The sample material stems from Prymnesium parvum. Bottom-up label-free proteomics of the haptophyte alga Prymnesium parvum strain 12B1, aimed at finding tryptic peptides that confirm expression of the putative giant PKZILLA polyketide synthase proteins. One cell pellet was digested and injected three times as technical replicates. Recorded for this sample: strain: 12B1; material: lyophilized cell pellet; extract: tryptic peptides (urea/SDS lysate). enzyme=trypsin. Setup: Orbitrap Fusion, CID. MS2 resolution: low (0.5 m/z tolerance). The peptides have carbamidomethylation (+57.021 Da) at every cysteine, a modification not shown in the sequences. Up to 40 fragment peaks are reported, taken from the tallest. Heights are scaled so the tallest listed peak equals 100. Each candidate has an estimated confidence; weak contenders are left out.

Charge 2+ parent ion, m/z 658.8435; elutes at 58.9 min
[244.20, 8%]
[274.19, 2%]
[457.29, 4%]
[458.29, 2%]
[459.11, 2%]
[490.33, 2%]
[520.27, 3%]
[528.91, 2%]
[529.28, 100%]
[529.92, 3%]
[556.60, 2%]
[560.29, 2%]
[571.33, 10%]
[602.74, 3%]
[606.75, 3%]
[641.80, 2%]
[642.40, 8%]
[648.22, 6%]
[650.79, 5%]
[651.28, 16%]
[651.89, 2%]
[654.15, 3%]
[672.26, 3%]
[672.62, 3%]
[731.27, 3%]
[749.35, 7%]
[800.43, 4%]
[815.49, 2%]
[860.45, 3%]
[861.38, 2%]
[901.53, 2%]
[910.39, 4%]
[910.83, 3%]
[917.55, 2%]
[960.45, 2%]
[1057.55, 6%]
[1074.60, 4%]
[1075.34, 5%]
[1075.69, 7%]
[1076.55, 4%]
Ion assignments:
457.29  y(5)
648.22  b(6)
860.45  b(8)
917.55  b(9)
244.20  y(2) or b(2)
Potential peptides: {"NEGTM[Oxidation]VLVGGVPK": "90%"}
Intensity explained: 9% | Backbone bonds with an ion: 3 of 12 | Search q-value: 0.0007 | Protein's organism: Prymnesium parvum | Neutral mass: 1315.672 Da